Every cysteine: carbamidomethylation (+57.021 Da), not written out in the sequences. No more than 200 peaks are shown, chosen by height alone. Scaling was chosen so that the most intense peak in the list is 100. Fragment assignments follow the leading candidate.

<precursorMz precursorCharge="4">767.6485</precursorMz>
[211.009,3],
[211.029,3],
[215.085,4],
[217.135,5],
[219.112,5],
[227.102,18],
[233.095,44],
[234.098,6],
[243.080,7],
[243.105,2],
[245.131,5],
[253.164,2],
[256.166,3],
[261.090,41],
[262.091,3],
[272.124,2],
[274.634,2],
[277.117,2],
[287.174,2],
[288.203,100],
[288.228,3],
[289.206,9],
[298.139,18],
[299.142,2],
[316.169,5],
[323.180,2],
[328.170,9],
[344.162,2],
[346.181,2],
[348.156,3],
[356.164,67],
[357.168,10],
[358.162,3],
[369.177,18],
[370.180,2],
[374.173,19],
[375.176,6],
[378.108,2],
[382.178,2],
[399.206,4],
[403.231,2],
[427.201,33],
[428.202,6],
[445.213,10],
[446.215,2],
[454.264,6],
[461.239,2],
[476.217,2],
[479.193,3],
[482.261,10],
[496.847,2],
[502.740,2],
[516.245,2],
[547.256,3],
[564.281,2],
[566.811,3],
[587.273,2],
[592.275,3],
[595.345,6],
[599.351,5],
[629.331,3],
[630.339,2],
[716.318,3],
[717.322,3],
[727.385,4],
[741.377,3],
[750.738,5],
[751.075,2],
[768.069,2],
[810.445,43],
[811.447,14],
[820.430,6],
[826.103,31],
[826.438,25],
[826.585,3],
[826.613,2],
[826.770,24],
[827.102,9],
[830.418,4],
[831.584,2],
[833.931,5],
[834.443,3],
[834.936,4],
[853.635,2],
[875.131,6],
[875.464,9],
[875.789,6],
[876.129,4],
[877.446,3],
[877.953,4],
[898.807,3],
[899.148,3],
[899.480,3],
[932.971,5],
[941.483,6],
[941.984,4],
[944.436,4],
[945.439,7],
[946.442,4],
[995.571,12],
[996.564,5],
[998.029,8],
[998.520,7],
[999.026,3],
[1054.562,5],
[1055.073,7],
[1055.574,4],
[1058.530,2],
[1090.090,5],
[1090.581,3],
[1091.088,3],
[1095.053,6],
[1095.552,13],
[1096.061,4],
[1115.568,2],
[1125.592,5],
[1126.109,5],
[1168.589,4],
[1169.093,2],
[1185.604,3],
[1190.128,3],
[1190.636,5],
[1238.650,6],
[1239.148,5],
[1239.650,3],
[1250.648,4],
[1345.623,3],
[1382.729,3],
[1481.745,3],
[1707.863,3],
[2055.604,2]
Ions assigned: int(ML-CO) = 217.135; int(AF) = 219.112; int(PE) = 227.102; a2 = 233.095; a2+i = 234.098; b2-H2O = 243.080; int(ML) = 245.131; int(AAL) = 256.166; b2 = 261.090; b2+i = 262.091; int(EAA) = 272.124; y2 = 288.203; y2+i = 289.206; int(PEA) = 298.139; int(PEA)+i = 299.142; int(MLA) = 316.169; int(HGK) = 323.180; a3 = 346.181; b3-H2O = 356.164; b3-H2O+i = 357.168; int(PEAA) = 369.177; int(PEAA)+i = 370.180; b3 = 374.173; b3+i = 375.176; y3 = 403.231; b4-H2O = 427.201; b4-H2O+i = 428.202; b4 = 445.213; b4+i = 446.215; int(PEAAL) = 482.261; y10²⁺ = 566.811; b5 = 592.275; int(PEAALL) = 595.345; y5 = 599.351; y20³⁺ = 750.738; y20³⁺+i = 751.075; y7 = 810.445; y7+i = 811.447; y14²⁺ = 820.430; y22³⁺ = 826.103; y22³⁺+i = 826.438; y22³⁺+2i = 826.770; y22³⁺+3i = 827.102; y23³⁺ = 875.131; y23³⁺+i = 875.464; y15²⁺ = 877.446; b16-H2O²⁺ = 877.953; y24³⁺ = 898.807; y24³⁺+i = 899.148; y24³⁺+2i = 899.480; y16-NH3²⁺ = 932.971; y16²⁺ = 941.483; y16²⁺+i = 941.984; y9 = 995.571; y17²⁺ = 998.029; y18²⁺ = 1054.562; y18²⁺+i = 1055.073; y18²⁺+2i = 1055.574; y19²⁺ = 1090.090; y20²⁺ = 1125.592; b11-H2O = 1168.589; y21²⁺ = 1190.128; y21²⁺+i = 1190.636; y22²⁺ = 1238.650; y22²⁺+i = 1239.148; y22²⁺+2i = 1239.650; y12 = 1382.729
Sequences that fit:
* EMLAFPEAALLQNKESYHGKPNPVDLR (99%)
Elemental formula: C137H215N37O41S; Mass error: +1.7 ppm; Matched intensity: 78%; Bond coverage: 19 of 26; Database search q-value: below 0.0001; Source protein: Uncharacterized protein (LtaPh_3543600, A0A640KT76); Location: 516-542; Measured neutral mass: 3066.565 Da; Stretches of unproven order: E1-M2, K14-E15, S16-Y17, G19-K20, P21-N22, P23-V24, L26-R27

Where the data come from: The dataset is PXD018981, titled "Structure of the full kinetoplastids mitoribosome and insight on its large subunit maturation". Species in the dataset: Leishmania tarentolae and Trypanosoma cruzi cruzi. Digestion protease: trypsin. Mass spectrometer Q Exactive, fragmentation HCD.